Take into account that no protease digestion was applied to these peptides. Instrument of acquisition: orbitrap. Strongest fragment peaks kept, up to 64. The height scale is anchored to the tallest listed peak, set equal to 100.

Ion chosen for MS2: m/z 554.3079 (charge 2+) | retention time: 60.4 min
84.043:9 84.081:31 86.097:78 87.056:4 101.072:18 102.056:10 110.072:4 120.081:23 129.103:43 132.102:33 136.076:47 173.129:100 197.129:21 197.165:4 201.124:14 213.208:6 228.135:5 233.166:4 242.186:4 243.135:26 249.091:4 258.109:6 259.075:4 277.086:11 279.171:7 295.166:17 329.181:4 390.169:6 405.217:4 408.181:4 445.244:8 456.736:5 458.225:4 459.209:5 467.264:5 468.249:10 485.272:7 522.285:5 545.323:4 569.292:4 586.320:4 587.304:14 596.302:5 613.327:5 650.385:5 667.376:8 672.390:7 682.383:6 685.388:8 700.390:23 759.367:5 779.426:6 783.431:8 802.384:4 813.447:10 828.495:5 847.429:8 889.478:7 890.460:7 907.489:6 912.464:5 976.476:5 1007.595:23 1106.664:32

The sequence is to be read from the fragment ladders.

The 2+ precursor ion, m/z 554.3079, has neutral mass 1106.601 Da.

y ladder as read from the C-terminus, with water plus a proton (19.018) as the base:
y1 132.102: +113.084 = L/I
y2 295.166: +163.064 = Y
y(n) 650.385: +355.219 = an unread stretch
y(n) 779.426: +129.041 = E
y(n) 907.489: +128.063 = Q
From: last y ion; to: whole peptide (MH+); difference: 200.12 = tentatively L/I + S, or T + V, order unknown

b ions: N-terminus first, starting mass one proton (1.007):
b2 201.124: +200.117 = tentatively L/I + S, or T + V, order unknown
b3 329.181: +128.057 = Q
b4 458.225: +129.044 = E
b5 586.320: +128.095 = K
b6 685.388: +99.068 = V
b7 813.447: +128.059 = Q
From: last b ion; to: whole peptide (MH+ - H2O); difference: 276.15 = tentatively L/I + Y, order unknown

So far the sequence reads <200.117>QEKVQYL, with masses in place of the unread parts. L is written for L/I.

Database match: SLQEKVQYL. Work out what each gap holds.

200.117 = SL (calculated 200.116)
Its calculated mass is 1106.597 Da, and the precursor gives 1106.601.

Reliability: 0.99
Marked peaks:
84.043 → imm E-H2O
84.081 → imm K-NH3
86.097 → imm L/I
101.072 → imm Q
102.056 → imm E
132.102 → y1
136.076 → imm Y
173.129 → a2
201.124 → b2
228.135 → int. VQ
258.109 → int. QE
295.166 → y2
329.181 → b3
445.244 → y7-H2O++
458.225 → b4
485.272 → int. QEKV
569.292 → b5-NH3
586.320 → b5
650.385 → y5
667.376 → b6-H2O
685.388 → b6
779.426 → y6
813.447 → b7
889.478 → y7-H2O
890.460 → y7-NH3
907.489 → y7